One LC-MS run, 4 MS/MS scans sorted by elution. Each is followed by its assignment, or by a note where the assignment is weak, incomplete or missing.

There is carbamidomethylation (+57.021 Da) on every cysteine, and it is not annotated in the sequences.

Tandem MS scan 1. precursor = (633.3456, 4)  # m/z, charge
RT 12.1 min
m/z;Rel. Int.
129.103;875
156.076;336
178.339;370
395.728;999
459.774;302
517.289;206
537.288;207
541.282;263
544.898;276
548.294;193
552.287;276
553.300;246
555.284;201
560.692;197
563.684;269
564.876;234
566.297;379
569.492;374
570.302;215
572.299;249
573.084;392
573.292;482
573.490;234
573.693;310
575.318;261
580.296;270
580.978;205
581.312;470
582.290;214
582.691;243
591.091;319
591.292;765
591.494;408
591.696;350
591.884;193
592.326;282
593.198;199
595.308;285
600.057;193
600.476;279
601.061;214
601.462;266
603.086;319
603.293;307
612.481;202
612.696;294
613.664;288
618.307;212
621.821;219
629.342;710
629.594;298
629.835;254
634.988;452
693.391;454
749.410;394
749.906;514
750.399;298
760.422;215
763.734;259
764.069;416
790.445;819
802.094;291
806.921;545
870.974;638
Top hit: KIKESTKERQGPDDKPPSKKSF
Confidence: 60%
Neutral mass: 2529.353 Da
Explained peaks:
| m/z | ion |
|---|---|
| 395.73 | y7++ |
| 459.77 | y8++ |
| 517.29 | y9++ |
| 566.30 | y10-NH3++ |
| 580.98 | b15+++ |
| 693.39 | y6 |
| 749.41 | b13++ |
| 749.91 | b13++ isotope |
| 763.73 | y20+++ |
| 764.07 | y20+++ isotope |
| 790.45 | y7 |
| 806.92 | b14++ |
| 870.97 | b15++ |

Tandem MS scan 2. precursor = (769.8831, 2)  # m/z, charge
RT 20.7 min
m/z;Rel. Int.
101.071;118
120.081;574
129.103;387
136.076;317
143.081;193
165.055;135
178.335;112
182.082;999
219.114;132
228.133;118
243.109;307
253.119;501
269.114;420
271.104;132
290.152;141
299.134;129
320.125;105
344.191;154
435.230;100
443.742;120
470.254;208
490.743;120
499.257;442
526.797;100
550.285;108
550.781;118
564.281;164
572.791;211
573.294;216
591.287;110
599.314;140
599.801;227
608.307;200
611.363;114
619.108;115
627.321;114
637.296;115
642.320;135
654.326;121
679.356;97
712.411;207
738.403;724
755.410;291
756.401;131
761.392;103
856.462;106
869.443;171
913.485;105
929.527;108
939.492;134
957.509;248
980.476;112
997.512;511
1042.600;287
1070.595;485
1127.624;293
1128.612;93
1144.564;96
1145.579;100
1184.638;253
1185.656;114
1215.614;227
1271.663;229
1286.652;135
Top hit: KTNPSNINQFAAAY
Confidence: 99%
Molecular formula: C68H103N19O22 | Theoretical neutral mass: 1537.7525 Da | Taxon: Homo sapiens | Neutral mass: 1537.752 Da | Order not fixed by the main ion series: K1-N3, P4-N6
Explained peaks:
| m/z | ion |
|---|---|
| 101.07 | imm(Q) |
| 120.08 | imm(F) |
| 136.08 | imm(Y) |
| 143.08 | int AA |
| 182.08 | y1 |
| 219.11 | int FA |
| 228.13 | int NI |
| 243.11 | int NQ |
| 253.12 | y2 |
| 290.15 | int FAA |
| 299.13 | int NPS |
| 344.19 | b3 |
| 435.23 | b8++ |
| 490.74 | b9-NH3++ |
| 499.26 | b9++ |
| 564.28 | b10-NH3++ |
| 572.79 | b10++ |
| 573.29 | b10++ isotope |
| 599.31 | b11-H2O++ |
| 599.80 | b11-NH3++ |
| 608.31 | b11++ |
| 642.32 | b6 |
| 654.33 | int PSNINQ |
| 679.36 | b13++ |
| 755.41 | b7 |
| 869.44 | b8 |
| 980.48 | b9-NH3 |
| 997.51 | b9 |
| 1144.56 | b10 |
| 1215.61 | b11 |
| 1286.65 | b12 |

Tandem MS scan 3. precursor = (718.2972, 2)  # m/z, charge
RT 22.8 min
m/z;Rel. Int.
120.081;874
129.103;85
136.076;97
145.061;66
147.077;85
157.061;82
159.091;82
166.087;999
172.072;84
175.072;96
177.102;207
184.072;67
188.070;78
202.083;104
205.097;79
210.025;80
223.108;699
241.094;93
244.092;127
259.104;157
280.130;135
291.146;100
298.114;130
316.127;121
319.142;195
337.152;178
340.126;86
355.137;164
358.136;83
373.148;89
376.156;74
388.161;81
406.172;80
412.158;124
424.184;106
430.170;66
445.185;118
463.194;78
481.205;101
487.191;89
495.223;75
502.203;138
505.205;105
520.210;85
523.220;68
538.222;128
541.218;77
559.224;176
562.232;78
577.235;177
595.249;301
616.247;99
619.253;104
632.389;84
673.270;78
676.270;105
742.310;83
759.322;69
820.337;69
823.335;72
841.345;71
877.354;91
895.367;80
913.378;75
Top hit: SSSGGFGGGFGGGSGGGF
Confidence: 99%
Molecular formula: C61H82N18O23 | Theoretical neutral mass: 1434.5800 Da | Taxon: Homo sapiens | Neutral mass: 1434.580 Da | Order not fixed by the main ion series: S3-F6
Explained peaks:
| m/z | ion |
|---|---|
| 120.08 | imm(F) |
| 145.06 | int SG |
| 147.08 | a2 |
| 157.06 | b2-H2O |
| 166.09 | y1 |
| 172.07 | int GGG |
| 175.07 | b2 |
| 184.07 | int SGG-H2O |
| 202.08 | int SGG |
| 205.10 | y2-H2O |
| 223.11 | y2 |
| 244.09 | b3-H2O |
| 259.10 | int GGGS |
| 280.13 | y3 |
| 319.14 | y4-H2O |
| 337.15 | y4 |
| 358.14 | b5-H2O |
| 406.17 | y5-H2O |
| 424.18 | y5 |
| 463.19 | y6-H2O |
| 481.21 | y6 |
| 495.22 | a6 |
| 505.21 | b6-H2O |
| 520.21 | y7-H2O |
| 523.22 | b6 |
| 538.22 | y7 |
| 562.23 | b7-H2O |
| 577.24 | y8-H2O |
| 595.25 | y8 |
| 619.25 | b8-H2O |
| 676.27 | b9-H2O |
| 742.31 | y9 |
| 823.34 | b10-H2O |
| 841.35 | b10 |
| 895.37 | y12-H2O |
| 913.38 | y12 |

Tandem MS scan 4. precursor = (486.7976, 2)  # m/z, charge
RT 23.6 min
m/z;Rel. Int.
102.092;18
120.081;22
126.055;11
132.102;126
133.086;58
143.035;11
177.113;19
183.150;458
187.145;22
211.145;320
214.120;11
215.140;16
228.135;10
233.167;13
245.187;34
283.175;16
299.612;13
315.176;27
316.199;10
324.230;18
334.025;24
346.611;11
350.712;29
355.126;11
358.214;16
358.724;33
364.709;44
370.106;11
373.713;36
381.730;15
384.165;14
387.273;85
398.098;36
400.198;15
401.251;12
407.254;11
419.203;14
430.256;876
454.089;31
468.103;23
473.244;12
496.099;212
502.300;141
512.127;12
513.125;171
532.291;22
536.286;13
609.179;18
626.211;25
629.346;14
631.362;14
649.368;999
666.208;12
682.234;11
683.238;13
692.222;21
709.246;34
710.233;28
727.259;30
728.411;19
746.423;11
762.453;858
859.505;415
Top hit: LPLFDRVL
Confidence: 99%
Molecular formula: C47H77N11O11 | Theoretical neutral mass: 971.5804 Da | Taxon: Homo sapiens | Neutral mass: 971.581 Da | Order not fixed by the main ion series: R6-V7
Explained peaks:
| m/z | ion |
|---|---|
| 120.08 | imm(F) |
| 132.10 | y1 |
| 183.15 | a2 |
| 211.15 | b2 |
| 324.23 | b3 |
| 358.21 | int PLF |
| 381.73 | y6++ |
| 387.27 | y3 |
| 419.20 | int FDR |
| 430.26 | y7++ |
| 473.24 | int PLFD |
| 502.30 | y4 |
| 532.29 | int LFDR |
| 629.35 | int PLFDR |
| 631.36 | y5-H2O |
| 649.37 | y5 |
| 728.41 | int PLFDRV |
| 762.45 | y6 |
| 859.51 | y7 |

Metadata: Sample: Homo sapiens. The study assesses protamine isoforms and post-translational modifications in human sperm to find how they differ in infertile men with reduced sperm motility or low sperm count. Sperm from fertile normozoospermic men, infertile asthenozoospermic men and infertile oligoasthenoteratozoospermic men were analysed by top-down and bottom-up LC-MS. These bottom-up runs digest gel-isolated protamine bands with trypsin, chymotrypsin or elastase. Cleavage enzyme: chymotrypsin. Source instrument: Orbitrap Fusion Lumos.